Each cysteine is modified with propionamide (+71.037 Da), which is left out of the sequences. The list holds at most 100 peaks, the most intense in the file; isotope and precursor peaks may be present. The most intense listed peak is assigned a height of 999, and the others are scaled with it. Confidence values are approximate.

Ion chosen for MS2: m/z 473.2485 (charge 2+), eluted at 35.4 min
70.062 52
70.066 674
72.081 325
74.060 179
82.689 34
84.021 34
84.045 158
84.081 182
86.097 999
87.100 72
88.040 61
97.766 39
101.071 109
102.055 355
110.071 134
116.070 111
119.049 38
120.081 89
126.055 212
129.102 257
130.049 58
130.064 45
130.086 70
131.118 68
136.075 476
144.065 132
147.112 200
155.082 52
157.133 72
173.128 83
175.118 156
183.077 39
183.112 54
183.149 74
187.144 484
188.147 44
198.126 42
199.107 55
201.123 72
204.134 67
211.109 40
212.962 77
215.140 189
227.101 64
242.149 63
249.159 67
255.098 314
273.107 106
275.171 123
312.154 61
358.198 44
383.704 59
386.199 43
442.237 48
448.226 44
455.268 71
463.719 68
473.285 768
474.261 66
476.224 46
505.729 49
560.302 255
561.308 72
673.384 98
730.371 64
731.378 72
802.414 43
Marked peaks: 70.07 [immonium P], 74.06 [immonium T], 84.05 [immonium E-18], 84.08 [immonium K-17], 86.10 [immonium L/I], 87.10 [immonium L/I M+1], 102.06 [immonium E], 116.07 [a1], 129.10 [y1-18], 130.09 [y1-17], 144.07 [b1], 147.11 [y1], 204.13 [y2], 255.10 [b2-18], 273.11 [b2], 275.17 [y3], 358.20 [a3], 560.30 [y6], 561.31 [y6 M+1], 673.38 [y7]
Call: (+42.01)-TELSPTAGK
Estimated confidence: 0.99
Mass error: +1.0 ppm; Intensity explained: 47%; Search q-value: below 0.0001; Species: Bos taurus; Measured neutral mass: 944.482 Da; Order not fixed by the main ion series: S4-T6

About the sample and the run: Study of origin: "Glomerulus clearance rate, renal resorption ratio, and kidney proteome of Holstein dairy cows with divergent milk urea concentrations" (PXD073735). The origin of the sample is Bos taurus. Conditions of this sample: strain: German Holstein; material: kidney cortex and medulla; medium: total mixed ration, 15% crude protein. Protease: trypsin. The measurements were made on Q Exactive HF.